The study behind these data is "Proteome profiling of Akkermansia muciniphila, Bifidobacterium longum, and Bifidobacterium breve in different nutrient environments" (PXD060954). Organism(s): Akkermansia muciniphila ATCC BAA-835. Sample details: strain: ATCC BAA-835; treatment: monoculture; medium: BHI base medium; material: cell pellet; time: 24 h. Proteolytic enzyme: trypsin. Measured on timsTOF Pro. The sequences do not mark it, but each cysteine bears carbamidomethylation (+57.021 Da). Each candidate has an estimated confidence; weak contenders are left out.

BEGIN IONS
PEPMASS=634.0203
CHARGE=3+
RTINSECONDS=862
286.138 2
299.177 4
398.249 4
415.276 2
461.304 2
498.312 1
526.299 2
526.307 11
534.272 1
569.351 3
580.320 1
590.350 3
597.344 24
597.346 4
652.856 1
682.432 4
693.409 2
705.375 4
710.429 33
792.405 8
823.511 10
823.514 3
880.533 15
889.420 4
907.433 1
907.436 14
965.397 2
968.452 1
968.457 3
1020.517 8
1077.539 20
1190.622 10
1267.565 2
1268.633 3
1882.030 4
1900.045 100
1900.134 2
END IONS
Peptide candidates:
#1 RIQQALLGLDSDESVKK - 99%
Modifications: none
Theoretical neutral mass: 1899.0425 Da
Matched intensity: 81%
Species: Akkermansia muciniphila
Neutral mass: 1899.039 Da
Residues the ladder does not order: R1-Q3, S14-K17
Assigned peaks:
286.138	int. GLD
299.177	b5++
398.249	b3+
461.304	y4+
498.312	a4+
526.307	b4+
569.351	a5+
580.320	b5-NH3+
590.350	y5+
597.346	b5+
682.432	a6+
693.409	b6-NH3+
705.375	y6+
710.429	b6+
792.405	y7+
823.514	b7+
880.533	b8+
889.420	y8-H2O+
907.436	y8+
1020.517	y9+
1077.539	y10+
1190.622	y11+
1900.045	p+